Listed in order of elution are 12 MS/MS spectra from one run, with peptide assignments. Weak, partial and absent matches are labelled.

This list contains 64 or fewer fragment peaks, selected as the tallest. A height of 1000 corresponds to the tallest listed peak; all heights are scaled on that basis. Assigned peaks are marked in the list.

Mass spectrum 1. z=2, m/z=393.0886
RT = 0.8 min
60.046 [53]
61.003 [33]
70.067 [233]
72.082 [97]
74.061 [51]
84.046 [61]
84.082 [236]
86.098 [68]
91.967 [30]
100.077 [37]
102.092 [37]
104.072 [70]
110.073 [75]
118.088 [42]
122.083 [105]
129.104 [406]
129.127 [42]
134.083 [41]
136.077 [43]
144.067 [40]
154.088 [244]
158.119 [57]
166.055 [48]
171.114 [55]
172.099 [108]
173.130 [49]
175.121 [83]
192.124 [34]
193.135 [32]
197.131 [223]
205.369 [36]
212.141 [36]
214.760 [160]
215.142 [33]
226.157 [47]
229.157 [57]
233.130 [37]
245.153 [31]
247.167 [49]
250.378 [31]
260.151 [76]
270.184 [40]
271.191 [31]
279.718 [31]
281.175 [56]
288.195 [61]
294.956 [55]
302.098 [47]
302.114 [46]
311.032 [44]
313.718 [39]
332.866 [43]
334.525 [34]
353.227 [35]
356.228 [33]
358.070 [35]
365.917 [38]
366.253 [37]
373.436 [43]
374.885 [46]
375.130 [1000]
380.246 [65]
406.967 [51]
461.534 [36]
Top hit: unidentified
Measured neutral mass: 784.163 Da

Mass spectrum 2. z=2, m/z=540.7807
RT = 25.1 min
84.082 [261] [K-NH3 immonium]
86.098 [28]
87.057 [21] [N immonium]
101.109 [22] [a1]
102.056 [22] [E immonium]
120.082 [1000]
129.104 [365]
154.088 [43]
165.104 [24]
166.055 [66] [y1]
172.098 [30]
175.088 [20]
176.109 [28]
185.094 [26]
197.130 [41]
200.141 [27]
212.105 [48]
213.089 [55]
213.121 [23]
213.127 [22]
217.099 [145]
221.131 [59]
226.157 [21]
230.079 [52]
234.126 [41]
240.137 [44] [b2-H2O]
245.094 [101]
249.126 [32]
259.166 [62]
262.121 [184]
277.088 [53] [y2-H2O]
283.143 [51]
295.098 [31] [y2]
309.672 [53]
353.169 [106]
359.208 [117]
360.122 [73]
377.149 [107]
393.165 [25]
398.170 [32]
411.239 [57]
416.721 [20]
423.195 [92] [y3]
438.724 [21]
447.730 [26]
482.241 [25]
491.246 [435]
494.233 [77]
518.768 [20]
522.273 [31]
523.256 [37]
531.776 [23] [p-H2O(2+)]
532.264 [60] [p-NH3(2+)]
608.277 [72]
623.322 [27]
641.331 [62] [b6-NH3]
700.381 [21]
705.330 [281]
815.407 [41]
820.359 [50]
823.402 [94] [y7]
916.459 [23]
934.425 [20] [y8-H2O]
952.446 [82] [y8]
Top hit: KENSAKKEM[Oxidation] (prob. 0.50) / KEAETRAEF (prob. 0.35)
More than one peptide fits the precursor and some of the fragments.
Measured neutral mass: 1079.547 Da

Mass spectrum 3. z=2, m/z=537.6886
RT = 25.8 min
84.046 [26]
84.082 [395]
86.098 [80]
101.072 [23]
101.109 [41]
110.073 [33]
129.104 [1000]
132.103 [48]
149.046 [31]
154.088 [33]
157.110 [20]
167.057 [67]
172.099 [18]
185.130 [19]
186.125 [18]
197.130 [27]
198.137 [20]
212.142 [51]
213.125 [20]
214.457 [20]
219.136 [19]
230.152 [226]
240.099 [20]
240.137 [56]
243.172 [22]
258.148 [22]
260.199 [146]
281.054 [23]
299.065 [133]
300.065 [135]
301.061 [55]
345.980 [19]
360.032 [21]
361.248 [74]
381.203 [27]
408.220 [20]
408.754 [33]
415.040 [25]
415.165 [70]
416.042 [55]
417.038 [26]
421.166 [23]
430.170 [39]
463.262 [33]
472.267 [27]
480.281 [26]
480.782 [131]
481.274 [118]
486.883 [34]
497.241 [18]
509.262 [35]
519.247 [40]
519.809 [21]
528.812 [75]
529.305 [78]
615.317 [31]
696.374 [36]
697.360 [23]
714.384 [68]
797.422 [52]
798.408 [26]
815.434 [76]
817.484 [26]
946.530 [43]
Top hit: no peptide assigned
Measured neutral mass: 1073.363 Da
Some peaks fit a peptide that may have been co-isolated: KEQQTVTKL (2+), giving y1 132.103, b2 258.148, y2 260.199, y3 361.248, b5 615.317, b6 714.384, b7 815.434, y7 817.484, y8 946.530

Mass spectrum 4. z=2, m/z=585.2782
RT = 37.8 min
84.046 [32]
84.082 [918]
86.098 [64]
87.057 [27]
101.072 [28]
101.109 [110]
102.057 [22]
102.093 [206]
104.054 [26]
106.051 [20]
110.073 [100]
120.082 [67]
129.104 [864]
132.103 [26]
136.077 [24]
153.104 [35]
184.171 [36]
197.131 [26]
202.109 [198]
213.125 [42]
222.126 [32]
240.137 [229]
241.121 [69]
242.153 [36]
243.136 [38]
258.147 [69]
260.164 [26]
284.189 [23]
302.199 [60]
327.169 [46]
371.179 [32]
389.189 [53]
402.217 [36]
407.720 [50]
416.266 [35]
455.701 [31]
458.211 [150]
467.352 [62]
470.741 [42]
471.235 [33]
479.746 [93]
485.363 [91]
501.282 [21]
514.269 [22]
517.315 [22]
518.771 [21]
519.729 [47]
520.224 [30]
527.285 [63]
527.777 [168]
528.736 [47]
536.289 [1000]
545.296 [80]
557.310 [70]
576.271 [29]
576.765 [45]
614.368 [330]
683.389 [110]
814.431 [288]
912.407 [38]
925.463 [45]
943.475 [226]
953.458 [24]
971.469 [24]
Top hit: no peptide assigned
Measured neutral mass: 1168.542 Da

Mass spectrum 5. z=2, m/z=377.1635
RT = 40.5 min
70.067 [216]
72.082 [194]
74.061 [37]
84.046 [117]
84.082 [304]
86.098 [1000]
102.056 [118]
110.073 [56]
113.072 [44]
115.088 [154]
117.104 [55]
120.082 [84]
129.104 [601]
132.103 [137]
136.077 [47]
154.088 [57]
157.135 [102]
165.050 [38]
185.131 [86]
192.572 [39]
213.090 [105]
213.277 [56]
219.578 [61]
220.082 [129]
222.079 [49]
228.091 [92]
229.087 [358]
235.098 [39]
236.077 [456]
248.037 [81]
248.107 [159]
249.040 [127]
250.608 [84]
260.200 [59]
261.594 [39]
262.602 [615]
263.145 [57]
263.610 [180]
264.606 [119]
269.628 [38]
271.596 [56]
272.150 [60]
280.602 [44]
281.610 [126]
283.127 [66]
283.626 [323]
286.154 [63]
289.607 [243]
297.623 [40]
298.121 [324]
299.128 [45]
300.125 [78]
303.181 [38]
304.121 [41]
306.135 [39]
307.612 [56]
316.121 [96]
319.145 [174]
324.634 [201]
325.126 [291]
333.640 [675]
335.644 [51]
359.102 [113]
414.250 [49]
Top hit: no confident match
Measured neutral mass: 752.312 Da

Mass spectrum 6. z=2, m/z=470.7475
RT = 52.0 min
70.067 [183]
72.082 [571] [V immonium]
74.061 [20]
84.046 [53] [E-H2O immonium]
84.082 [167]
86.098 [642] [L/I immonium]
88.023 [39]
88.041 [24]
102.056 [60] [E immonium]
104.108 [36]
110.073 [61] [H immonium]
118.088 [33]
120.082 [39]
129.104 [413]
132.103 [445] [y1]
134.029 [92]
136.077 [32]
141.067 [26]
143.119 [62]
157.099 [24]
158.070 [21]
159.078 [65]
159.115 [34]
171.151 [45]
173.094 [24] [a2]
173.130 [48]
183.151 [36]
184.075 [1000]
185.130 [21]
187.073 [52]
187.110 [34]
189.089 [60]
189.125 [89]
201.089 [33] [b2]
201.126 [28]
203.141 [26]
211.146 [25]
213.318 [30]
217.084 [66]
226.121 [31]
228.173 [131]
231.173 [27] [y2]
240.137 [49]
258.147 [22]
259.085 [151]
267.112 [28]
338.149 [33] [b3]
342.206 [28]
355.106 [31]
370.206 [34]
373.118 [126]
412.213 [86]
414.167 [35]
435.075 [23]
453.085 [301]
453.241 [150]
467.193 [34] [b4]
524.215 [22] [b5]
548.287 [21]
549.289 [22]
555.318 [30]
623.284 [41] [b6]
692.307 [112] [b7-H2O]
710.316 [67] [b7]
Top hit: AEHEGVSVL (prob. 0.95)
Formula: C40H65N11O15; Taxon: Homo sapiens; Measured neutral mass: 939.480 Da; Order not fixed by the main ion series: A1-E2

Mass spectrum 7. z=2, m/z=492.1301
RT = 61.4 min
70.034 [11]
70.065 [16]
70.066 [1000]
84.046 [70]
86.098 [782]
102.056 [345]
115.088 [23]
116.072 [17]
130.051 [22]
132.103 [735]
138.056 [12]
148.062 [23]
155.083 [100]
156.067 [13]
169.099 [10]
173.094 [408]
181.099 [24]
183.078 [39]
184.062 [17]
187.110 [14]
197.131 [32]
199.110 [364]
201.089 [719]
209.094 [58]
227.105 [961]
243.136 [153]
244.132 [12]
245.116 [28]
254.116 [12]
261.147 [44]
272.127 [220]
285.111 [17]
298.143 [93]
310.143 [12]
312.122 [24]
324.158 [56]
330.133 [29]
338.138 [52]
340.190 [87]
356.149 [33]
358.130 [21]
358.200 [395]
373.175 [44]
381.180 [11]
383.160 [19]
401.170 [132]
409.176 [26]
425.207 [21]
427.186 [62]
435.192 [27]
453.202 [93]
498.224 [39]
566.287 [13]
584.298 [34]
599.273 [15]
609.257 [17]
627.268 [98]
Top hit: unknown
Measured neutral mass: 982.246 Da
Some peaks fit a peptide that may have been co-isolated: AEAEPEPEL (2+), giving y1 132.103, b2 201.089, y2 261.147, b3 272.127, y3 358.200, b4 401.170, b5 498.224, y5 584.298, b6 627.268

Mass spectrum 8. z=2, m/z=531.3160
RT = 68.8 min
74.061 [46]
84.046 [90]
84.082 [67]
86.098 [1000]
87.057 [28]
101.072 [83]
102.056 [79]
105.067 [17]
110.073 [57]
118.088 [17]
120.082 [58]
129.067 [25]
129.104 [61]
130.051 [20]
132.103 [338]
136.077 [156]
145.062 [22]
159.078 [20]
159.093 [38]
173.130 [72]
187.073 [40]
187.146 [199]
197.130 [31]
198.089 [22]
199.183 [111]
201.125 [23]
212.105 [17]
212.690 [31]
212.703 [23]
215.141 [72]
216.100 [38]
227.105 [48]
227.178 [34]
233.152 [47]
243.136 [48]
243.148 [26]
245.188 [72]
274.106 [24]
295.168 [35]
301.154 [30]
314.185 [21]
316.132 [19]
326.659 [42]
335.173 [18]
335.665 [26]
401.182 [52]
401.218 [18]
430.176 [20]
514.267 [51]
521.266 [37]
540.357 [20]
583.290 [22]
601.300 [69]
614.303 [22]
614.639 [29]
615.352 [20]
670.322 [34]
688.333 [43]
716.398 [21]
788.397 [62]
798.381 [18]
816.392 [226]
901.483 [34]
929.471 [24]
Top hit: none found
Measured neutral mass: 1060.617 Da

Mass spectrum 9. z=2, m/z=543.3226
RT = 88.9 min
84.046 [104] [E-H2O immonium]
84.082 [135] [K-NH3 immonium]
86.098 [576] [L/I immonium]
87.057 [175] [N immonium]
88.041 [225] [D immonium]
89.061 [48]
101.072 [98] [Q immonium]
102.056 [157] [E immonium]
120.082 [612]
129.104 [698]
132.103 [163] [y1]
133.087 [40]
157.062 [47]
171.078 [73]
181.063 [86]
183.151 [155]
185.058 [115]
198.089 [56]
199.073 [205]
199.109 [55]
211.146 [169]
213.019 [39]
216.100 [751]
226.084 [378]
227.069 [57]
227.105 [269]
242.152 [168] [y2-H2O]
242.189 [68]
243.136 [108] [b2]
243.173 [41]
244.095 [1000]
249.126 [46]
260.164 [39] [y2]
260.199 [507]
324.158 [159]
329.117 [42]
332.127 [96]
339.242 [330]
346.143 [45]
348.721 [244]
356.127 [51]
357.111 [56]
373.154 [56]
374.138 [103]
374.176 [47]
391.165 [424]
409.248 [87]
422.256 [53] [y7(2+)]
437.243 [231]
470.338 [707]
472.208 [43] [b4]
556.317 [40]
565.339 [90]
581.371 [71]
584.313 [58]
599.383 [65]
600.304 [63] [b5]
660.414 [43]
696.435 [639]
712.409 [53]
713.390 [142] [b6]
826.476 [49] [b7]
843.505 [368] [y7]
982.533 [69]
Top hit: LENDKILQI (prob. 0.55) / KLDDQILQL (prob. 0.30)
More than one peptide fits the precursor and some of the fragments.
Measured neutral mass: 1084.631 Da
Likely also present: NEFPEPIKL (2+), giving b2 244.095, y2 260.199, b3 391.165, y4 470.338, y5 599.383, y6 696.435

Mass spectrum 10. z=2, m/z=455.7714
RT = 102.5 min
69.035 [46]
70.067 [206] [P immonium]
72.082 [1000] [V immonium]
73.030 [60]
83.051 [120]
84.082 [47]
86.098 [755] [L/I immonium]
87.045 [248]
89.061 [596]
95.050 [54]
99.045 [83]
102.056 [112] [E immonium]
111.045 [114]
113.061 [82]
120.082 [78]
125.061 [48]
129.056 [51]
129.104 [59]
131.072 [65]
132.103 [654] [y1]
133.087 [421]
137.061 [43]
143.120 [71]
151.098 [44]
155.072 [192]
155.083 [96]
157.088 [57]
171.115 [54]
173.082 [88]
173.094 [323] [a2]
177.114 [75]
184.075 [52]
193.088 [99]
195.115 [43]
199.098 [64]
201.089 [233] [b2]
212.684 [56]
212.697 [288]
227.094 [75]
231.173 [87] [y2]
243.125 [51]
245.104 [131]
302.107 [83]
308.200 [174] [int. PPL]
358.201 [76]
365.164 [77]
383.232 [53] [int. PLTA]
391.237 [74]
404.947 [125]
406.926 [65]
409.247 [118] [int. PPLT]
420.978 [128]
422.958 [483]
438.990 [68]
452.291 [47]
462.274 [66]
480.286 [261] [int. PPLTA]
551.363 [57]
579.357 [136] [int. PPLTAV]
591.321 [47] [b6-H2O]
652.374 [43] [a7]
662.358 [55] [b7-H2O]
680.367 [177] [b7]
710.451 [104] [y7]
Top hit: AEPPLTAVL (prob. 0.60)
Measured neutral mass: 909.528 Da

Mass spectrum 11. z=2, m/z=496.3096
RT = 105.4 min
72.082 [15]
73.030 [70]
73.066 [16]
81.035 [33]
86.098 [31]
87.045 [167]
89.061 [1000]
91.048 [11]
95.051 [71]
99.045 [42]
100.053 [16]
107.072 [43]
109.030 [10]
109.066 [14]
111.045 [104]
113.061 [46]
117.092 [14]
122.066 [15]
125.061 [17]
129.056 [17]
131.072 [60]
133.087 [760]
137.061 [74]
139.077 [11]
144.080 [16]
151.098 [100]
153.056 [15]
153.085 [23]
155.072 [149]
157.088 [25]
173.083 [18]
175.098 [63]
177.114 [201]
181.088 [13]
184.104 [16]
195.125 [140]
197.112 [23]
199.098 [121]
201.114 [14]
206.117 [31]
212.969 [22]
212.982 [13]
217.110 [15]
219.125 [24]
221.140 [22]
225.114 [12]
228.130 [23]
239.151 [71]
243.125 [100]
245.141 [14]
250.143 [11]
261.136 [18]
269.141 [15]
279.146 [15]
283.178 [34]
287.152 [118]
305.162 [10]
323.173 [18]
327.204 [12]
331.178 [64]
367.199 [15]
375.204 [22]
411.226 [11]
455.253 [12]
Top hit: no peptide assigned
Measured neutral mass: 990.605 Da

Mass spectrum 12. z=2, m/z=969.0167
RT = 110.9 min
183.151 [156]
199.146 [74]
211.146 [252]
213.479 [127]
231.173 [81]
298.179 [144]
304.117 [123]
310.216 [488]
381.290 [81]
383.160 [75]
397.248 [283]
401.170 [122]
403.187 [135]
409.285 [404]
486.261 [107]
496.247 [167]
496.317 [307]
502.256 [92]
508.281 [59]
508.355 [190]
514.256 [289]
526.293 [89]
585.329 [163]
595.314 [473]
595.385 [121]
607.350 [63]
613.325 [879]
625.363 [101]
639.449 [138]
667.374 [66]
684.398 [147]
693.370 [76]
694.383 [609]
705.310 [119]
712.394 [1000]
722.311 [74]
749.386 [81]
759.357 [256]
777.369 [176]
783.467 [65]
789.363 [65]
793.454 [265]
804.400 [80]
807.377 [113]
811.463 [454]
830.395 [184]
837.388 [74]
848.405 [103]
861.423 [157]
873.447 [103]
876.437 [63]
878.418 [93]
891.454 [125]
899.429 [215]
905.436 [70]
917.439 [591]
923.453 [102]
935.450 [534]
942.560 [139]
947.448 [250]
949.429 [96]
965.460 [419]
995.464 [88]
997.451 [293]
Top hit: no reliable match
Measured neutral mass: 1936.019 Da

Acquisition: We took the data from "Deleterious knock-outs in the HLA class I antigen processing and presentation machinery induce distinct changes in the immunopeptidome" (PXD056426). Source species: Homo sapiens. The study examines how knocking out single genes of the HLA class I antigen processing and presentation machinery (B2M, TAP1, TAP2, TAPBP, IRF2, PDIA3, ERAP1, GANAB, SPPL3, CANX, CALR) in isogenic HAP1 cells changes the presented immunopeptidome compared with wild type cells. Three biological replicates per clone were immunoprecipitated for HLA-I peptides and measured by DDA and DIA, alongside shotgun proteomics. HLA-I complexes immunoprecipitated with cross-linked W6/32 antibody from 10^8 cells, C18 desalting, iRT spike-in; Easy-nLC 1200 with 450 mm C18 column, 120 min gradient, Q Exactive HF-X, DDA Top20 and DIA. Recorded for this sample: strain: HAP1; material: cultured cells; extract: HLA class I immunopeptides (W6/32 immunoprecipitation). No enzymatic digestion preceded the measurement of these peptides. The fragments were produced by HCD.